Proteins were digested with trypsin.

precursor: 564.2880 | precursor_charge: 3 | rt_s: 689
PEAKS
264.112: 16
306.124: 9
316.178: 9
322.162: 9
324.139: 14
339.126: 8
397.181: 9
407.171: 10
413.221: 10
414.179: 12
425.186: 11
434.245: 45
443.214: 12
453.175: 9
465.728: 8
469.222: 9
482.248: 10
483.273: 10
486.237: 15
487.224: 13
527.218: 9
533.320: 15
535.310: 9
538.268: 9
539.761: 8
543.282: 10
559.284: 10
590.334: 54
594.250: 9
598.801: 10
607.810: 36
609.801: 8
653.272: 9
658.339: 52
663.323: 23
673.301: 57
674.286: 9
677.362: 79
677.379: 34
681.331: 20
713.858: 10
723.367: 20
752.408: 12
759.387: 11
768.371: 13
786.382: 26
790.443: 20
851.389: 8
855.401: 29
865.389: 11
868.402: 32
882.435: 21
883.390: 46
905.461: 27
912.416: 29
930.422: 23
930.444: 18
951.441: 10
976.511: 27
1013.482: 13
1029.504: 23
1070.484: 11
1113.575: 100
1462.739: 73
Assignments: y4 (434.245) | y5 +V (533.320) | y6 +G (590.334) | y7 +S (677.362) | y8 +L (790.443) | y9 +D (905.461) | y10 +A (976.511) | y11 +H (1113.575) | y12²⁺ +T (607.810) | y13²⁺ +T (658.339) | y14 +F (1462.739) | b7 (786.382) | y12-H2O²⁺ (598.801) | y14-NH3²⁺ (723.367) | b7-H2O (768.371) | b8-H2O (883.390)
What it could be:
1) EVFTTHADLSGVMGVK (confidence 0.99)
Modified residues: none; Monoisotopic mass: 1689.8396 Da; Cleavages seen: 11 of 15; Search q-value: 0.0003; Precursor neutral mass: 1689.842 Da